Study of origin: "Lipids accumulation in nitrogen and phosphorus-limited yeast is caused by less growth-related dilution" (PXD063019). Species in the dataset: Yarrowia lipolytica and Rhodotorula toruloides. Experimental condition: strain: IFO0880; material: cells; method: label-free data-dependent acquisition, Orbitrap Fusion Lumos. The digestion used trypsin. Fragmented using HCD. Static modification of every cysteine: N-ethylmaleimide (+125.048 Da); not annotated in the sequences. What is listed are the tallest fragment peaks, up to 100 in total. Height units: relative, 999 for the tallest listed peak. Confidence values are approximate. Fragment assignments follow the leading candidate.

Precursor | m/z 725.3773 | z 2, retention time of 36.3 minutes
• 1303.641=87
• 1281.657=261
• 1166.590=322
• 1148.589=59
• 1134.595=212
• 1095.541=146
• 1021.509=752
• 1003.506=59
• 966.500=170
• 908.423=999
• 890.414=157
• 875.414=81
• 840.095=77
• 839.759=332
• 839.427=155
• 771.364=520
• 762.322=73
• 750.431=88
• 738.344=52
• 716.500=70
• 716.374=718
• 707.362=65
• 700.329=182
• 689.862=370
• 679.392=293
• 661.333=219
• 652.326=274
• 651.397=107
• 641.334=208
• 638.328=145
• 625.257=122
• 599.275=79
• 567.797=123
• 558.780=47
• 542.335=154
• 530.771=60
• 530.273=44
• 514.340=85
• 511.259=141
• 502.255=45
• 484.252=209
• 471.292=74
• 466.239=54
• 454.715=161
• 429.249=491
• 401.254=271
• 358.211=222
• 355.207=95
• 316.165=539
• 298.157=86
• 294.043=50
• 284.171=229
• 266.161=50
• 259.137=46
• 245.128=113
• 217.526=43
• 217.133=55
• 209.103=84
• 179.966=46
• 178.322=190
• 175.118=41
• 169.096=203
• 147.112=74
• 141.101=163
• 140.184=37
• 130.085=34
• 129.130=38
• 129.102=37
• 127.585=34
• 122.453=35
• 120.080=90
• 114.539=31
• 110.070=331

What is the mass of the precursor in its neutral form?
1448.740 Da; that is (m/z − 1.00728) times 2.

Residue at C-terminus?
Lysine, K.

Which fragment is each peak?
110.070 → immonium H
120.080 → immonium F
129.102 → y1-H2O
130.085 → y1-NH3
141.101 → a2
147.112 → y1
169.096 → b2
209.103 → internal-HA
217.133 → internal-PF-CO
245.128 → internal-PF
266.161 → y2-H2O
284.171 → y2
298.157 → b3-H2O
316.165 → b3
355.207 → y3
358.211 → internal-PFI
401.254 → a4
429.249 → b4
454.715 → y8 2+
466.239 → y4-H2O
484.252 → y4
502.255 → y9-H2O 2+
511.259 → y9 2+
514.340 → a5
542.335 → b5
567.797 → y10 2+
599.275 → y5
641.334 → y11 2+
651.397 → a6
652.326 → b12 2+
679.392 → b6
689.862 → y12 2+
700.329 → y6
716.374 → prec-H2O 2+
750.431 → b7
771.364 → y7
890.414 → y8-H2O
908.423 → y8
966.500 → b9
1003.506 → y9-H2O
1021.509 → y9
1095.541 → b10
1134.595 → y10
1148.589 → b11-H2O
1166.590 → b11
1281.657 → y11
1303.641 → b12

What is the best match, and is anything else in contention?
APFIIHATDEAHK (secure, 99%)

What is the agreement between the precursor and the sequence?
Expected m/z 725.3779; deviation -0.8 ppm.

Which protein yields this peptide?
Laccase (AAT19DRAFT_9364, A0A2T0A206, Rhodotorula toruloides), residues 136 to 148; number of other genes with the same peptide: 3.

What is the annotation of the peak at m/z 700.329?
Ion: y6. m/z: 700.329. Corresponds to the last 6 residues (TDEAHK), charge 1+.

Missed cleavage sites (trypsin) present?
No, none.